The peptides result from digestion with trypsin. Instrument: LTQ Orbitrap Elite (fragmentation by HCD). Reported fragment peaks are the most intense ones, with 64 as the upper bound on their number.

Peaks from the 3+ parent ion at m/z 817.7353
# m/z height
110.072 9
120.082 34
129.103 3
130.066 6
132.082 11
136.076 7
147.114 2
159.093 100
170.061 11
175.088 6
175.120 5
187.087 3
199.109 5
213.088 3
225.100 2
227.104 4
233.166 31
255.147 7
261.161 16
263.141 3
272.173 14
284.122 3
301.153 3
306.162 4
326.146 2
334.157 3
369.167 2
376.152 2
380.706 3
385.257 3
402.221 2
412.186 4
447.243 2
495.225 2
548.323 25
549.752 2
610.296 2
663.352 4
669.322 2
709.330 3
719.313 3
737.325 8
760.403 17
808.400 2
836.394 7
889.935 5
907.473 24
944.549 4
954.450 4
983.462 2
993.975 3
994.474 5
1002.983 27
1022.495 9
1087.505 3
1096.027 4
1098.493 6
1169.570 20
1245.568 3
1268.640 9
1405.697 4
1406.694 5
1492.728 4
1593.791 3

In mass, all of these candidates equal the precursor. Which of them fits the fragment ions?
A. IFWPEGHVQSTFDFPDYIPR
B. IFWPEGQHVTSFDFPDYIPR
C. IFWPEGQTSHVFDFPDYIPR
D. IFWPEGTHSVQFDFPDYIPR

It's C: IFWPEGQTSHVFDFPDYIPR.

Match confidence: 0.99
Identified fragments:
m/z 110.072: immonium H
m/z 120.082: immonium F
m/z 136.076: immonium Y
m/z 159.093: immonium W
m/z 175.120: y1
m/z 199.109: internal-PE-CO
m/z 213.088: internal-PD
m/z 225.100: internal-SH
m/z 227.104: internal-PE
m/z 233.166: a2
m/z 255.147: y2-NH3
m/z 261.161: b2
m/z 272.173: y2
m/z 306.162: internal-FW-CO
m/z 326.146: internal-TSH
m/z 334.157: internal-FW
m/z 376.152: internal-PDY
m/z 380.706: y6^2
m/z 385.257: y3
m/z 412.186: internal-PEGQ
m/z 447.243: b3
m/z 548.323: y4
m/z 663.352: y5
m/z 760.403: y6
m/z 889.935: y15^2
m/z 907.473: y7
m/z 954.450: y16^2
m/z 993.975: y17-H2O^2
m/z 994.474: y17-NH3^2
m/z 1002.983: y17^2
m/z 1022.495: y8
m/z 1087.505: y18-NH3^2
m/z 1096.027: y18^2
m/z 1169.570: y9
m/z 1268.640: y10
m/z 1405.697: y11
m/z 1406.694: y11+i
m/z 1492.728: y12
m/z 1593.791: y13